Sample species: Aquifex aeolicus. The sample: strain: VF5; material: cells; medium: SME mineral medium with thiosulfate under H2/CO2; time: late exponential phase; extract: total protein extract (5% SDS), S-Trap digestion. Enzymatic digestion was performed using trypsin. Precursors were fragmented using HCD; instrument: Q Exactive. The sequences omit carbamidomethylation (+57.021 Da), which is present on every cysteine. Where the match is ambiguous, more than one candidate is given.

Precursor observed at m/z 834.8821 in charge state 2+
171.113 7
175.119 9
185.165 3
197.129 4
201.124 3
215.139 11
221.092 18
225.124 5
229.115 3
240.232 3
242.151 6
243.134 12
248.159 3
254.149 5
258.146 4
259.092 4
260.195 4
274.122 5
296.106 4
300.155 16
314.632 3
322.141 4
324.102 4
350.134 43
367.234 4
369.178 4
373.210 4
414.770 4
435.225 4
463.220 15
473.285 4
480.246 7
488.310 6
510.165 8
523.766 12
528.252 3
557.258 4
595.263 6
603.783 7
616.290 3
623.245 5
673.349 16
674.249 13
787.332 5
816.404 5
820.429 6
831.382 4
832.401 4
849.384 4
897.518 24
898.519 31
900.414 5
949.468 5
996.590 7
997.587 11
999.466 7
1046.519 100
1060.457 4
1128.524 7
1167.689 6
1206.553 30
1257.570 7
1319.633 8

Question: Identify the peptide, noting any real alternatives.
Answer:
1. YGELCPECTADLLK, probability 99%

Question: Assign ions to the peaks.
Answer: 221.092 b2, 260.195 y2, 274.122 internal LC, 322.141 a3, 350.134 b3, 435.225 a4, 463.220 b4, 488.310 y4, 523.766 y9++, 595.263 y10-NH3++, 603.783 y10++, 623.245 b5, 674.249 internal PECTAD, 820.429 y7, 949.468 y8, 1046.519 y9, 1206.553 y10, 1319.633 y11
Likely interfering peptide: ELGLEEYYPDNVTK/2 at m/z 835.40, with 243.134 b2, 248.159 y2, 300.155 b3, 673.349 y6, 1128.524 y9, 1257.570 y10